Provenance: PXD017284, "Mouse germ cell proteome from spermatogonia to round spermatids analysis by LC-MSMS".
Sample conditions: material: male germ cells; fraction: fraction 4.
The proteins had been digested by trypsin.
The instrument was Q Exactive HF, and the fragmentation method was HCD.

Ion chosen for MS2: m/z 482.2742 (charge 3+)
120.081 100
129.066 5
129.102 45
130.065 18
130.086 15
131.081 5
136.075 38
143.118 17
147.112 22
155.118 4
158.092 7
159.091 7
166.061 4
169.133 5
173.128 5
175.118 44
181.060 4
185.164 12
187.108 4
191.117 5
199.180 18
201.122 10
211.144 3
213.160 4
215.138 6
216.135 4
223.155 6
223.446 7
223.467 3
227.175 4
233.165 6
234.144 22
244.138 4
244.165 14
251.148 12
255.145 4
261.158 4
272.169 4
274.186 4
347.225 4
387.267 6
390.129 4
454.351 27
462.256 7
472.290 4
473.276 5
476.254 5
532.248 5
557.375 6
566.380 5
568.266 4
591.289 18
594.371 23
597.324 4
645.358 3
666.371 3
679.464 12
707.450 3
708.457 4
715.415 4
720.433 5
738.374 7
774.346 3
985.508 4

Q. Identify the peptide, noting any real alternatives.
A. LLRPNIFEDISK (prob. 99%)

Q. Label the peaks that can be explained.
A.
y(1) 147.112
y(2) 234.144
y(3) 347.225
y(4) 462.256
y(5) 591.289
y(6) 738.374
y(11) 2+ 666.371
b(2) 227.175
b(5) 594.371
b(6) 707.450
y(1)-H2O 129.102
y(1)-NH3 130.086
y(2)-H2O 216.135
a(2) 199.180
imm. F 120.081

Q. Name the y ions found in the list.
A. y1, y2, y3, y4, y5, y6 and y11.

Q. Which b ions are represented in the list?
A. b2, b5 and b6.

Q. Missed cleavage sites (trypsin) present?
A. None were missed.